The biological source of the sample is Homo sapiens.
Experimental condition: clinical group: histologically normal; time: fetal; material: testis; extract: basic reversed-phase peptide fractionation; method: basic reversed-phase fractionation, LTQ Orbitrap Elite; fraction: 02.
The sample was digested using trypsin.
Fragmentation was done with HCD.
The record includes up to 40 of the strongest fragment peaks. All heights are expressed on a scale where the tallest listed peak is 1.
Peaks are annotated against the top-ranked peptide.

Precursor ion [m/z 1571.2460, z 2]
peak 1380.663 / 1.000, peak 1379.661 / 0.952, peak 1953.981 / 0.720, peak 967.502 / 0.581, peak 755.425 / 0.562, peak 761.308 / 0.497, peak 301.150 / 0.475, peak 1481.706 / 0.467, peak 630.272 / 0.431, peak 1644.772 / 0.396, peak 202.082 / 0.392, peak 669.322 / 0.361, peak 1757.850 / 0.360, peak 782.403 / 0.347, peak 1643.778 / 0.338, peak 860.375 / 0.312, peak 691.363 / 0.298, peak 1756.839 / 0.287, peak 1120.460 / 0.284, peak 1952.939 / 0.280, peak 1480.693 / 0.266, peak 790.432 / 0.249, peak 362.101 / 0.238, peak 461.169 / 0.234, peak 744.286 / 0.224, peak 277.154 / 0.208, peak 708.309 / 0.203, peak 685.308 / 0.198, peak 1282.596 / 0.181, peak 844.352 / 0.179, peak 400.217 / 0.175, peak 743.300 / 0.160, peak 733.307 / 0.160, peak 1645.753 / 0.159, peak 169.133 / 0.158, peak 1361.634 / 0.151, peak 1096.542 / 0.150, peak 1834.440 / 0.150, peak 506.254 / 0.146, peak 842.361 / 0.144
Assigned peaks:
755.425 → y6
967.502 → y8 +PD
1096.542 → y9 +E
1282.596 → y11 +GE
1379.661 → y12 +P
1480.693 → y13 +T
1643.778 → y14 +Y
1756.839 → y15 +L
202.082 → b2 +SN
301.150 → b3 +V
400.217 → b4 +V
630.272 → b6 +DD
761.308 → b7 +M
860.375 → b8 +V
1361.634 → y12-H2O
743.300 → b7-H2O
744.286 → b7-NH3
842.361 → b8-H2O
1481.706 → b14-NH3
1644.772 → b15-NH3
277.154 → int LY
362.101 → int DDM
461.169 → int VDDM
708.309 → int PDHC[Carbamidomethyl]VV
1380.663 → y12 13C
1757.850 → y15 13C
First choice: SNVVDDMVQSNPVLYTPGEEPDHC[Carbamidomethyl]VVIK, 99%
PTMs: carbamidomethylation on C24
Calculated monoisotopic mass: 3140.4795 Da
Organism: Homo sapiens
Precursor neutral mass: 3140.477 Da
Residues whose order the peaks leave open: S1-N2, Q9-V13, G18-E19, P21-D22, H23-K28